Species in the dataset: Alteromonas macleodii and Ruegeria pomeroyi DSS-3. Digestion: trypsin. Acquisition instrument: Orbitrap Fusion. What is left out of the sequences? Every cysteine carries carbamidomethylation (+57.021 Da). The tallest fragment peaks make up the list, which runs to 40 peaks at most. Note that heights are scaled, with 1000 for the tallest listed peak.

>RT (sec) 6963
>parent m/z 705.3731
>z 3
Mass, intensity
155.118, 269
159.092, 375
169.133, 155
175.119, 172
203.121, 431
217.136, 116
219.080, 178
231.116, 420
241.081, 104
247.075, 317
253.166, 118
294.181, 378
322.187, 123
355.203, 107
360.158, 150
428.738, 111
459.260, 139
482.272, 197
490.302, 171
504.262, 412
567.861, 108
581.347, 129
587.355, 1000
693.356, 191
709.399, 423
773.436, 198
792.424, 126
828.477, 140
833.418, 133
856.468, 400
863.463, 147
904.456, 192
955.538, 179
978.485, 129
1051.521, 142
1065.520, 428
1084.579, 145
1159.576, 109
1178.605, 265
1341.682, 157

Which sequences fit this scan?
LRPDVQFVEEQWPPVFK [almost certain]

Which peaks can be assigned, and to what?
587.355: y5; 709.399: b6; 856.468: b7; 294.181: y2; 159.092: imm. W; 773.436: y6; 482.272: b4; 955.538: b8; 175.119: b3-H2O++; 490.302: y4; 1341.682: b11; 1084.579: b9; 828.477: a7; 581.347: b5; 253.166: b2-NH3; 428.738: b7++; 1159.576: y9; 355.203: b6++
Likely interfering peptide: VMISDAVLEEFR, 2+, precursor 704.86. Ions: 231.116: b2; 322.187: y2; 693.356: y5; 792.424: y6; 863.463: y7; 978.485: y8; 1065.520: y9; 1178.605: y10